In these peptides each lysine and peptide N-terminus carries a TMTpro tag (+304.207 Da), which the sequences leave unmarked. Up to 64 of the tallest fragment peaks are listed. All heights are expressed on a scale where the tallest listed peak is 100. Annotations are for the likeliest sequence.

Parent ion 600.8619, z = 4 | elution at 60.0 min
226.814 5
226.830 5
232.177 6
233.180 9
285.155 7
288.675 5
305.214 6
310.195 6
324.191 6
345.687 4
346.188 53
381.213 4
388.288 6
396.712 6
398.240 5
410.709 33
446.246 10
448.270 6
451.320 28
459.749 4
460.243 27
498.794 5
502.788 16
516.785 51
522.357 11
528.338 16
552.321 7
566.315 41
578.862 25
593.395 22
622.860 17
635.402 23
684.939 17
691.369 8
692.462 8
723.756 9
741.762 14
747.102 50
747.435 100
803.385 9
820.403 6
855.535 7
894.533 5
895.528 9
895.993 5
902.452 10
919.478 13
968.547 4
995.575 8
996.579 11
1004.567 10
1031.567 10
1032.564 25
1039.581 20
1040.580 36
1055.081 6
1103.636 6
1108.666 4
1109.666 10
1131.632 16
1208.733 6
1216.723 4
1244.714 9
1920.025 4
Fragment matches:
b2++ 288.675
tag ion 305.214
b3++ 346.188
b4++ 410.709
y1 451.320
b5++ 460.243
b6++ 516.785
y4++ 528.338
b7++ 566.315
y5++ 578.862
b8++ 622.860
y6++ 635.402
y7++ 684.939
b3 691.369
b4-NH3 803.385
b4 820.403
y10++ 855.535
b5-NH3 902.452
b5 919.478
a6 1004.567
b6 1032.564
a7 1103.636
b7 1131.632
a8 1216.723
b8 1244.714
Call: RDDEVIVLTGKDK 0.99
Molecular formula: C87[13C]21H185N21[15N]6O32; Share of listed intensity explained: 50%; Backbone bonds with an ion: 9 of 12; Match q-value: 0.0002; Residues whose order the peaks leave open: R1-D2, G10-D12

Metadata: Protease: trypsin. Which instrument? Orbitrap Fusion Lumos.